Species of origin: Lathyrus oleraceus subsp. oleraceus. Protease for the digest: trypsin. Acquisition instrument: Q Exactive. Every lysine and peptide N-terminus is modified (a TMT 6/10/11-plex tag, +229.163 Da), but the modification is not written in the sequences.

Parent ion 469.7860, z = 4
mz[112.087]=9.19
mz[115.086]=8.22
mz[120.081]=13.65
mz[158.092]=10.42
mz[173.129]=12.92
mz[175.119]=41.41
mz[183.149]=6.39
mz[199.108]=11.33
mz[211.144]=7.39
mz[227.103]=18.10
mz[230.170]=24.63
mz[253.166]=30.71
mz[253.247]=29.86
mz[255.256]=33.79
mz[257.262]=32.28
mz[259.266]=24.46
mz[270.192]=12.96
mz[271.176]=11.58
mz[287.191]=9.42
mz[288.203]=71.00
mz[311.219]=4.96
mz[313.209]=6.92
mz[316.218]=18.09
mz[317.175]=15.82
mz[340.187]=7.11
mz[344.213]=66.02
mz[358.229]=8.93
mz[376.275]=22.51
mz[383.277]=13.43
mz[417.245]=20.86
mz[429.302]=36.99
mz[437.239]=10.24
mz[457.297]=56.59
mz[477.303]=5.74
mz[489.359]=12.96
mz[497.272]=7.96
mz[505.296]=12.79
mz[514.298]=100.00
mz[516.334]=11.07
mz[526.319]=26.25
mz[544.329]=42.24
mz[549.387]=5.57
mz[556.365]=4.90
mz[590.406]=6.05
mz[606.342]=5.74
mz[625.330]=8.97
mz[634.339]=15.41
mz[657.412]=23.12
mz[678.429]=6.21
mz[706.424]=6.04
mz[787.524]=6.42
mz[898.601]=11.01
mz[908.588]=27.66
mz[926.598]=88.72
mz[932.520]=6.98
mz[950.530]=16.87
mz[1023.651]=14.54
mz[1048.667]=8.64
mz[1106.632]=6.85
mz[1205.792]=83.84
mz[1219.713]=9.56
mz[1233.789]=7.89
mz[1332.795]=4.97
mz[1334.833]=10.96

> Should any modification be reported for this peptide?
No modification to report.

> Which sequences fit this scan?
GGLSLIRPPLEPEIR - firm

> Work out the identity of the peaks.
imm(R-NH3) = 112.09, y1-NH3 = 158.09, y1 = 175.12, int(PL-CO) = 183.15, int(EP-CO) = 199.11, int(PL) = 211.14, int(EP) = 227.10, whole tag = 230.17, y2-H2O = 270.19, y2-NH3 = 271.18, b1 = 287.19, y2 = 288.20, a2 = 316.22, int(PLE) = 340.19, b2 = 344.21, int(LIR) = 383.28, y3 = 417.25, a3 = 429.30, int(PPLE) = 437.24, b3 = 457.30, y4-NH3 = 497.27, y4 = 514.30, a4 = 516.33, b4-H2O = 526.32, b4 = 544.33, y5-H2O = 625.33, b5 = 657.41, a7 = 898.60, b7-H2O = 908.59, b7 = 926.60, y8-H2O = 932.52, y8 = 950.53, b8 = 1023.65, y9 = 1106.63, a10 = 1205.79, y10 = 1219.71, b10 = 1233.79, y11 = 1332.80

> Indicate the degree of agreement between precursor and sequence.
The m/z should be 469.7859 in theory, so the error is +0.2 ppm.

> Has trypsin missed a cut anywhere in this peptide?
Missed sites: 0.

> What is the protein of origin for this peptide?
Cupin type-1 domain-containing protein (KIW84_032049, A0A9D4XTC5, Pisum sativum), residues 254 to 268.

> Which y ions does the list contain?
y1, y2, y3, y4, y8, y9, y10 and y11.